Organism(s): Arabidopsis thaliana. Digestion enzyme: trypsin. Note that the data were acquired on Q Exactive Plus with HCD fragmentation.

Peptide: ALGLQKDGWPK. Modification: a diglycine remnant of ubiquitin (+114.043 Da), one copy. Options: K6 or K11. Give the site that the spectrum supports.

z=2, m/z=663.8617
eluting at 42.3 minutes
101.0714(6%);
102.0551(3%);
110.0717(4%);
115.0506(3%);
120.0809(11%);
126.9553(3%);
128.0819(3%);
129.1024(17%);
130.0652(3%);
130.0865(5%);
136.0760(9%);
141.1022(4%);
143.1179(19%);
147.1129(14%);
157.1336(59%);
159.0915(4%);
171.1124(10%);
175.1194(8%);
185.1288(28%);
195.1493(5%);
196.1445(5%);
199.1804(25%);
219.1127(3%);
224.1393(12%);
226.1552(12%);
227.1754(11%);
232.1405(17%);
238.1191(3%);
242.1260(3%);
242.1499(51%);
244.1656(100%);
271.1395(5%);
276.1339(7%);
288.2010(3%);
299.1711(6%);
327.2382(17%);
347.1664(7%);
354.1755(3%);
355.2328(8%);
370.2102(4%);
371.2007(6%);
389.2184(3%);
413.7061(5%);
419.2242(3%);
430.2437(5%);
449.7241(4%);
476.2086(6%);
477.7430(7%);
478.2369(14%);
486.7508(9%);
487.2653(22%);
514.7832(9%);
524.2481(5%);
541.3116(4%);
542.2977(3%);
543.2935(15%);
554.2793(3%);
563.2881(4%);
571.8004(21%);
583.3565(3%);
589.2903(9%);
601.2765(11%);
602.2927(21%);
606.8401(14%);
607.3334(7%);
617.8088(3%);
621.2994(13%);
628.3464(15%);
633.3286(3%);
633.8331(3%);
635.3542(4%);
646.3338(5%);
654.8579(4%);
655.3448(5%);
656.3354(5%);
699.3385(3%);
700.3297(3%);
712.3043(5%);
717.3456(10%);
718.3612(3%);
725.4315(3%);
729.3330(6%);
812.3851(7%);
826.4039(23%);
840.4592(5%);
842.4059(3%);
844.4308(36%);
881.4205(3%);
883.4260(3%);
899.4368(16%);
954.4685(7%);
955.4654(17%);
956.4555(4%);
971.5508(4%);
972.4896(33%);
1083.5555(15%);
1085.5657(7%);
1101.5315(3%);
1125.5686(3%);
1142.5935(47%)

The site is K6, that is, ALGLQK[GG]DGWPK. For y2+ at 244.1656, y4+ at 487.2653 and y5+ at 602.2927, K6 gives a match and placement on K11 gives none.

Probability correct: 0.99
Fragment ions:
244.1656  y2+
157.1336  a2+
242.1499  b3+
1142.5935  y9+
844.4308  y6+
972.4896  y7+
185.1288  b2+
487.2653  y4+
602.2927  y5+
571.8004  y9++
143.1179  internal-LG-CO
955.4654  y7-NH3+
129.1024  y1-H2O+
327.2382  a4+
1083.5555  b9+
543.2935  y8++
628.3464  y10++
478.2369  y7-NH3++
147.1129  y1+
226.1552  y2-H2O+
224.1393  b3-H2O+
601.2765  internal-K[GG]DGW
171.1124  internal-LG
486.7508  y7++
355.2328  b4+
954.4685  y7-H2O+
477.7430  y7-H2O++
1085.5657  y8+
101.0714  immonium Q
371.2007  internal-QK[GG]
299.1711  internal-GLQ
655.3448  prec-NH3++
430.2437  y3+
130.0865  y1-NH3+
840.4592  b7+
159.0915  immonium W
541.3116  internal-GLQK[GG]
654.8579  prec-H2O++
563.2881  y9-NH3++
725.4315  b6+
1125.5686  y9-NH3+